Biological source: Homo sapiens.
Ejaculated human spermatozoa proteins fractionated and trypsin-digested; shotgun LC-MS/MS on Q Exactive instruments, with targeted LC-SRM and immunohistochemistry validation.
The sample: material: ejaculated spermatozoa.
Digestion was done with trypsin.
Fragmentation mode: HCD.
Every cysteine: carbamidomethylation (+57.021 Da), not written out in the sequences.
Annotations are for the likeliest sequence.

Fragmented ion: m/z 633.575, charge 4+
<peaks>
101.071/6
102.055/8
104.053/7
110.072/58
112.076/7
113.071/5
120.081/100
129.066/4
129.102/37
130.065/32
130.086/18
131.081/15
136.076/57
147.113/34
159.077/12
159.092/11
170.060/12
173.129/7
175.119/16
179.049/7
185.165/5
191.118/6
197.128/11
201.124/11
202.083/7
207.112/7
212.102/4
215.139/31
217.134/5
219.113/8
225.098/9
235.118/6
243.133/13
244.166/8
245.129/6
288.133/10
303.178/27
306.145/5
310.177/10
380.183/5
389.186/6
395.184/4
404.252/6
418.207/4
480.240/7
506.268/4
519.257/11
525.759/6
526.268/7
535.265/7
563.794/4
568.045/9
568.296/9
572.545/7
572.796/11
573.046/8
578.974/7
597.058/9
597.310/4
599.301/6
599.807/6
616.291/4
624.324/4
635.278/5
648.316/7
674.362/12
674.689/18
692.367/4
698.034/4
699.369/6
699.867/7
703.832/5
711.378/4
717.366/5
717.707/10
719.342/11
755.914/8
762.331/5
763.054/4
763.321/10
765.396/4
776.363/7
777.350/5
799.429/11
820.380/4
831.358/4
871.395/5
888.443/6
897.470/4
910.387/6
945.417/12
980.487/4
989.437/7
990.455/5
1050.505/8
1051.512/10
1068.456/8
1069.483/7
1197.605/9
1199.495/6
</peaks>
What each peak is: 120.08 = F immonium, 110.07 = H immonium, 136.08 = Y immonium, 129.10 = y1-H2O, 147.11 = y1, 130.09 = y1-NH3, 799.43 = y13++, 159.09 = W immonium, 572.80 = y19++++ isotope, 310.18 = y2, 1197.61 = y9, 573.05 = y19++++ 2nd isotope, 755.91 = y12++, 572.55 = y19++++, 699.87 = y11++ isotope, 578.97 = y14+++, 599.81 = y9++ isotope, 699.37 = y11++, 245.13 = b2, 599.30 = y9++, 217.13 = a2, 717.37 = y18+++, 624.32 = b16+++, 763.05 = y19+++
Peptide matches:
#1 FPHSNLTHSLSLPWRPSTYYK 0.99
Molecular formula: C119H171N31O31
Calculated monoisotopic mass: 2530.2757 Da
Explained intensity: 41%
Bond coverage: 10 of 20
Protein: Tektin-3 (TEKT3, Q9BXF9)
Organism: Homo sapiens